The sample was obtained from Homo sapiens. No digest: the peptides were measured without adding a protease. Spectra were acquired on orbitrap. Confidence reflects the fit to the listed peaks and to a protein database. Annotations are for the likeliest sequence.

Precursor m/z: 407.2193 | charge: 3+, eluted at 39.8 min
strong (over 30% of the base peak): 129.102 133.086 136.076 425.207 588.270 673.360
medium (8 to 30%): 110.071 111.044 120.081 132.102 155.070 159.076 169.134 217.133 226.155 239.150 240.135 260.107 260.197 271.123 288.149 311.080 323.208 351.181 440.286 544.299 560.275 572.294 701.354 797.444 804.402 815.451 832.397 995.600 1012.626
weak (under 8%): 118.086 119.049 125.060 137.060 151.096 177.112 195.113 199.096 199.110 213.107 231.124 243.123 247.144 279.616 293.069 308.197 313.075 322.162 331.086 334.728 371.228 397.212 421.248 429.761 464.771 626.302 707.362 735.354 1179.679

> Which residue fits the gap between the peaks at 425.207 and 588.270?
The spacing comes out at 163.063. That corresponds to tyrosine (Y), residue mass 163.063.

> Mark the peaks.
110.071 is immonium H, 132.102 is y1, 136.076 is immonium Y, 213.107 is b3++, 260.197 is y2, 271.123 is b2-NH3, 288.149 is b2, 351.181 is b5++, 371.228 is y3-NH3, 397.212 is a3, 425.207 is b3, 560.275 is a4, 588.270 is b4, 673.360 is a5, 701.354 is b5, 804.402 is a6, 832.397 is b6

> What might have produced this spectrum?
MRHYLMQKL
How sure: 99%
Alternative assignments: none in contention

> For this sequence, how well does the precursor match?
The computed m/z is 407.2195; the error is therefore -0.4 ppm.

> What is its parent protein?
Interferon-induced helicase C domain-containing protein 1 (IFIH1, Q9BYX4), residues 458 to 466.

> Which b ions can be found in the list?
b2, b3, b4, b5 and b6.